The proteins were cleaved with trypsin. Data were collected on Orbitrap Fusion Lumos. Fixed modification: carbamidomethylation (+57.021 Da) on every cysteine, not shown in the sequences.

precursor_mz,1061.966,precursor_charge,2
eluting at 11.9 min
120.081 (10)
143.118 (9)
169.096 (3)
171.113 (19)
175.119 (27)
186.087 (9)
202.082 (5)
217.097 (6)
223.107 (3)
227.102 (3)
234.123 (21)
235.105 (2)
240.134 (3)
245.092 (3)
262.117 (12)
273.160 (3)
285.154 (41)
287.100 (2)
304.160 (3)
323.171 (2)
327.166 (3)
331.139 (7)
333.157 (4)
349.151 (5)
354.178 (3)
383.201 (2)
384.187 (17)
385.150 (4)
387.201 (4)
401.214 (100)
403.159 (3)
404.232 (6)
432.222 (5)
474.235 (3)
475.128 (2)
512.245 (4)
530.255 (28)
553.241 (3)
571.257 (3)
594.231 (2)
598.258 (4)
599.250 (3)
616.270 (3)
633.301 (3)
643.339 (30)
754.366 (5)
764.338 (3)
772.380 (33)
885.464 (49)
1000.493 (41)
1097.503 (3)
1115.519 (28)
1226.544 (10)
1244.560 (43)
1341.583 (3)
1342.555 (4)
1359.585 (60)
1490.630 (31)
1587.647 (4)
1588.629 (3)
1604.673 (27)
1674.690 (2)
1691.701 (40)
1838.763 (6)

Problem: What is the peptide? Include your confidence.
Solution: VANFSNMDEDDIELEPER
How sure: 99%
Other possibilities: -

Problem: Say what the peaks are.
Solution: 175.119 -> y(1) | 304.160 -> y(2) | 401.214 -> y(3) | 530.255 -> y(4) | 643.339 -> y(5) | 772.380 -> y(6) | 885.464 -> y(7) | 1000.493 -> y(8) | 1115.519 -> y(9) | 1244.560 -> y(10) | 1359.585 -> y(11) | 1490.630 -> y(12) | 1604.673 -> y(13) | 1691.701 -> y(14) | 1838.763 -> y(15) | 171.113 -> b(2) | 285.154 -> b(3) | 432.222 -> b(4) | 633.301 -> b(6) | 764.338 -> b(7) | 383.201 -> y(3)-H2O | 384.187 -> y(3)-NH3 | 512.245 -> y(4)-H2O | 754.366 -> y(6)-H2O | 1097.503 -> y(9)-H2O | 1226.544 -> y(10)-H2O | 1341.583 -> y(11)-H2O | 1342.555 -> y(11)-NH3 | 1587.647 -> y(13)-NH3 | 1674.690 -> y(14)-NH3 | 616.270 -> b(6)-NH3 | 143.118 -> a(2) | 186.087 -> internal AN | 202.082 -> internal SN | 217.097 -> internal FS-H2O | 227.102 -> internal EP | 234.123 -> internal NF-CO | 235.105 -> internal FS | 262.117 -> internal NF | 331.139 -> internal NFS-H2O | 333.157 -> internal ANF | 349.151 -> internal NFS | 475.128 -> internal DEDD | 120.081 -> imm. F

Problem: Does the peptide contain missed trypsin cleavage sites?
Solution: Missed sites: 0.

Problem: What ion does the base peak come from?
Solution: It is y(3) at m/z 401.214: the last 3 residues (PER), charge 1+.

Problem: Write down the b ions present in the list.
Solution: b2, b3, b4, b6 and b7.

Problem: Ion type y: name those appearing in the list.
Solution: y1, y2, y3, y4, y5, y6, y7, y8, y9, y10, y11, y12, y13, y14 and y15.